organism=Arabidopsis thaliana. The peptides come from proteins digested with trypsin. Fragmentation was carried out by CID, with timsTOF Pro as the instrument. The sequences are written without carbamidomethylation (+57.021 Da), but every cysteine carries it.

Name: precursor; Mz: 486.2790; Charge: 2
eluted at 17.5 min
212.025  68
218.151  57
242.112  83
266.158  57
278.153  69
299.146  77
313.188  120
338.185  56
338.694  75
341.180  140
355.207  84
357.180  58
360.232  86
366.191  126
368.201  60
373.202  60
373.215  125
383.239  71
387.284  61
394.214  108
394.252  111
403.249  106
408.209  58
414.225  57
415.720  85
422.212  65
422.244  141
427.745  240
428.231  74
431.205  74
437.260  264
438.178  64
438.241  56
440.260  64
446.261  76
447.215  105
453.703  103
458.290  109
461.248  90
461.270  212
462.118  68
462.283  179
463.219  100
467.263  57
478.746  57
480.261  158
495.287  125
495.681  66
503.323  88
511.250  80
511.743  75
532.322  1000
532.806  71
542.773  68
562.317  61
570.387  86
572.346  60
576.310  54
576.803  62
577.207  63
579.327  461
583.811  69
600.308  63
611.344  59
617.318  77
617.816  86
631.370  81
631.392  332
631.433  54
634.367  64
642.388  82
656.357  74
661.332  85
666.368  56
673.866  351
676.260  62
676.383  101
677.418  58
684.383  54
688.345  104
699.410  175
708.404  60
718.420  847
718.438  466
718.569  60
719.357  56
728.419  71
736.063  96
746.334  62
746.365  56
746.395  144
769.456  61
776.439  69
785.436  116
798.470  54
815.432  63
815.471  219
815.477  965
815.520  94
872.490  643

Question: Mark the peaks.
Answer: 218.151 (y(2)+), 313.188 (a(4)+), 341.180 (b(4)+), 360.232 (y(4)+), 422.244 (b(5)-H2O+), 427.745 (y(10)-H2O++), 428.231 (y(10)-NH3++), 440.260 (b(5)+), 461.270 (y(5)+), 532.322 (y(6)+), 631.370 (y(7)+), 718.420 (y(8)+), 815.471 (y(9)+), 872.490 (y(10)+)

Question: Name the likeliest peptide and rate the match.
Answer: VGPSVATAAAK - 99%